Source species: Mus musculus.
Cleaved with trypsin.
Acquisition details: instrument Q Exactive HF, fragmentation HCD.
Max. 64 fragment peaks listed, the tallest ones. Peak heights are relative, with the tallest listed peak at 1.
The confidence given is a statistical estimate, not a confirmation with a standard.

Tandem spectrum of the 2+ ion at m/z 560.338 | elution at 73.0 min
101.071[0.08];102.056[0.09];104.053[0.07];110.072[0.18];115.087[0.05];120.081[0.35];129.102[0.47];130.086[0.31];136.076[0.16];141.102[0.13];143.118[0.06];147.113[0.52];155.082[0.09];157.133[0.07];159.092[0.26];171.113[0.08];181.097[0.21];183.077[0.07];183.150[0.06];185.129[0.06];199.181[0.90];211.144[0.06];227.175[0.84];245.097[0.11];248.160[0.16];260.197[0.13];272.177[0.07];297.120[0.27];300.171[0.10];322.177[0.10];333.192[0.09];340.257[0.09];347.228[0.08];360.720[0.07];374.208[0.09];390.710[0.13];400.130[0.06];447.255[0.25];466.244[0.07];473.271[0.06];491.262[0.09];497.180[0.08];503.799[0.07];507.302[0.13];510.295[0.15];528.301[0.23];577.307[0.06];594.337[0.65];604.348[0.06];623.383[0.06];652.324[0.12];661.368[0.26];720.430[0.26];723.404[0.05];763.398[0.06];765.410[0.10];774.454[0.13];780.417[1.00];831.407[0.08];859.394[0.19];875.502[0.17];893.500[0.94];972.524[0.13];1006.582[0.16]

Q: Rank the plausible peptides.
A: ILLWSGRFK
P(correct): 0.99
Other possibilities: nothing close

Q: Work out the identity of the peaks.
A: 780.417 = y6 | 893.500 = y7 | 199.181 = a2 | 227.175 = b2 | 594.337 = y5 | 147.113 = y1 | 129.102 = y1-H2O | 120.081 = imm(F) | 130.086 = y1-NH3 | 159.092 = imm(W) | 447.255 = y7^2 | 1006.582 = y8 | 507.302 = y4 | 390.710 = y6^2 | 300.171 = int(LW) | 340.257 = b3 | 272.177 = int(LW-CO) | 503.799 = y8^2 | 577.307 = y5-NH3 | 763.398 = y6-NH3

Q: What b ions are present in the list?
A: b2 and b3.

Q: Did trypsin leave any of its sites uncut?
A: Number missed: 1, directly after R7.

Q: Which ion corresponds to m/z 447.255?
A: The ion observed at m/z 447.255 is y7^2. It represents the last 7 residues (LWSGRFK), charge 2+.

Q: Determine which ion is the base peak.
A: Ion y6 is the peak at m/z 780.417: the last 6 residues (WSGRFK), charge 1+.